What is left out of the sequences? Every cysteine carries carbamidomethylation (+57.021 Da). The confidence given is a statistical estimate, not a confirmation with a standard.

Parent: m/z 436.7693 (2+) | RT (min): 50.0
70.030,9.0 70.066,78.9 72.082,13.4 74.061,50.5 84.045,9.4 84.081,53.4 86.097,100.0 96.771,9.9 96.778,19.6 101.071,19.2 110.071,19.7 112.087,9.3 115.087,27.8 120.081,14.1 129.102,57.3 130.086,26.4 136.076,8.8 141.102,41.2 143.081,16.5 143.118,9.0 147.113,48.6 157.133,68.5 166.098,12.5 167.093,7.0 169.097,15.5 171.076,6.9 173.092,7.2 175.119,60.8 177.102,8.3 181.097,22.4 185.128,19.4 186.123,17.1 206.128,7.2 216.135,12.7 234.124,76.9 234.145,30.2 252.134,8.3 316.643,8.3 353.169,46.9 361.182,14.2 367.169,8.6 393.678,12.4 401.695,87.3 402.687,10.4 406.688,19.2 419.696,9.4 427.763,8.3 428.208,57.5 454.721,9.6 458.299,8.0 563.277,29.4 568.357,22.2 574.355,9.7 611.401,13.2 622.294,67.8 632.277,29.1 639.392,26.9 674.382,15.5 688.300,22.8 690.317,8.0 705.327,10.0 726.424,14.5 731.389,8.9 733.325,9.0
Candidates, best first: no confident match

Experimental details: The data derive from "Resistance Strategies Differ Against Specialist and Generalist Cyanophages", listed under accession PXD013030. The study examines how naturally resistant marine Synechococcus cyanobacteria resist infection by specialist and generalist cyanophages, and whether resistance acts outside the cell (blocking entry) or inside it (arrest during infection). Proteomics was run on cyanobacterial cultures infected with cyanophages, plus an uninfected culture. Recorded for this sample: organism: Synechococcus; treatment: cyanophage infection. Cleaved with trypsin. These are HCD spectra acquired on Q Exactive.